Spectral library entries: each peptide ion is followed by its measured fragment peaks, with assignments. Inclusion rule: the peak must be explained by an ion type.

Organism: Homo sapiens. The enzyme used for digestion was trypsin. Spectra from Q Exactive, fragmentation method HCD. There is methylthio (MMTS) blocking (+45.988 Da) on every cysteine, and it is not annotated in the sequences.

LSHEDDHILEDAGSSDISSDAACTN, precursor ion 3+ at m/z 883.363
187.072: 4 [int. DA]
201.124: 7 [b2]
203.067: 3 [int. SD]
216.098: 18 [y2-H2O]
217.082: 23 [y2-NH3]
223.057: 16 [int. CT-CO]
234.109: 84 [y2]
244.092: 3 [int. DAG]
251.052: 23 [int. CT]
272.089: 10 [int. SSD-H2O]
274.102: 7 [int. SDA]
290.098: 9 [int. SSD]
316.150: 4 [int. SDI]
338.183: 5 [b3]
345.142: 4 [int. SDAA]
358.160: 4 [int. LED]
361.136: 9 [int. SSDA]
365.095: 17 [y3-H2O]
382.135: 3 [int. HED]
383.107: 20 [y3]
403.183: 5 [int. SSDI]
417.673: 9 [b7^2]
436.134: 6 [y4-H2O]
454.144: 6 [y4]
467.227: 4 [b4]
474.216: 9 [b8^2]
530.759: 7 [b9^2]
582.252: 7 [b5]
595.278: 10 [b10^2]
652.791: 25 [b11^2]
688.309: 17 [b12^2]
697.287: 6 [b6]
716.820: 15 [b13^2]
751.333: 12 [b14-H2O^2]
760.343: 9 [b14^2]
794.848: 4 [b15-H2O^2]
803.852: 5 [b15^2]
806.347: 2 [a7]
834.339: 21 [b7]
852.359: 21 [b16-H2O^2]
861.367: 100 [b16^2]
908.906: 6 [b17-H2O^2]
917.911: 35 [b17^2]
947.423: 28 [b8]
952.425: 9 [b18-H2O^2]
961.424: 10 [b18^2]
1053.450: 11 [b20-H2O^2]
1060.510: 18 [b9]
1062.458: 33 [b20^2]
1088.970: 10 [b21-H2O^2]
1097.976: 33 [b21^2]
1124.494: 9 [b22-H2O^2]
1133.491: 26 [b22^2]
1189.554: 14 [b10]
1207.996: 4 [b23^2]
1208.493: 9 [b23^2 iso1]
1304.576: 13 [b11]
1375.609: 12 [b12]
1432.643: 6 [b13]
1501.667: 2 [b14-H2O]
1721.733: 10 [b16]
1834.795: 4 [b17]
Chance of being right: 99%

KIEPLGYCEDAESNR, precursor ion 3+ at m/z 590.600
136.076: 100 [immonium Y]
143.118: 6 [int. LG-CO]
159.076: 8 [int. DA-CO]
171.113: 13 [int. LG]
173.092: 5 [int. AE-CO]
175.119: 21 [y1]
183.150: 12 [int. PL-CO]
187.071: 6 [int. DA]
201.087: 5 [int. AE]
202.083: 5 [int. SN]
211.144: 7 [int. PL]
215.139: 6 [int. IE-CO]
242.187: 5 [b2]
243.134: 7 [int. IE]
251.052: 13 [int. CE-CO]
268.165: 11 [int. PLG]
279.047: 14 [int. CE]
289.162: 7 [y2]
343.235: 9 [a3]
353.217: 6 [b3-H2O]
359.169: 4 [y3-NH3]
371.229: 32 [b3]
376.194: 55 [y3]
394.073: 12 [int. CED]
431.227: 14 [int. PLGY]
487.227: 8 [y4-H2O]
505.237: 57 [y4]
576.274: 59 [y5]
581.372: 10 [b5]
638.387: 40 [b6]
691.301: 74 [y6]
709.269: 5 [int. PLGYCE]
773.451: 5 [a7]
801.451: 43 [b7]
802.327: 9 [y7-H2O]
820.341: 31 [y7]
950.450: 12 [b8]
969.339: 28 [y8]
1079.497: 5 [b9]
Chance of being right: 99%